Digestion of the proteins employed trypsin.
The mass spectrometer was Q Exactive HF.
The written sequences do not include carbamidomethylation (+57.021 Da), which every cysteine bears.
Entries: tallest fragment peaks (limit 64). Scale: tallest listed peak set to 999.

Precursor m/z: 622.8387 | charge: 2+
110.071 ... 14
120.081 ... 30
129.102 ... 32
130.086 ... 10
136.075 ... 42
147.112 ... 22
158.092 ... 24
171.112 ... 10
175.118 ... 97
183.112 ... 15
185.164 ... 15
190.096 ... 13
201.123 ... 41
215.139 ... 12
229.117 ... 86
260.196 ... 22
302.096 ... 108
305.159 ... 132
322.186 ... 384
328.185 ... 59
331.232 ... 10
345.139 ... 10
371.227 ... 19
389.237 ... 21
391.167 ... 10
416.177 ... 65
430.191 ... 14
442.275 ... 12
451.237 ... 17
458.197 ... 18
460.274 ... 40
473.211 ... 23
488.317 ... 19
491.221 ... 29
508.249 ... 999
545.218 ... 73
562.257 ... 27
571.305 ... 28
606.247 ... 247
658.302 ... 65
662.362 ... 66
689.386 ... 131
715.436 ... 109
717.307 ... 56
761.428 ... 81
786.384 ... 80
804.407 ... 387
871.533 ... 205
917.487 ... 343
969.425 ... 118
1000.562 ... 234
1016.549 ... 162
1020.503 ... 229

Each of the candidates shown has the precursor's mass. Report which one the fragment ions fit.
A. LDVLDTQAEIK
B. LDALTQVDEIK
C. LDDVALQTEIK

Answer: A

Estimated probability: 99%
Peak identities:
ion	m/z
y1	147.11
y2	260.20
y3	389.24
y4	460.27
y7	804.41
y8	917.49
y9	1016.55
b2	229.12
b3	328.19
y1-H2O	129.10
y1-NH3	130.09
y3-H2O	371.23
y5-NH3	571.31
a2	201.12
int DTQ	345.14
int DTQA	416.18
int TQAE	430.19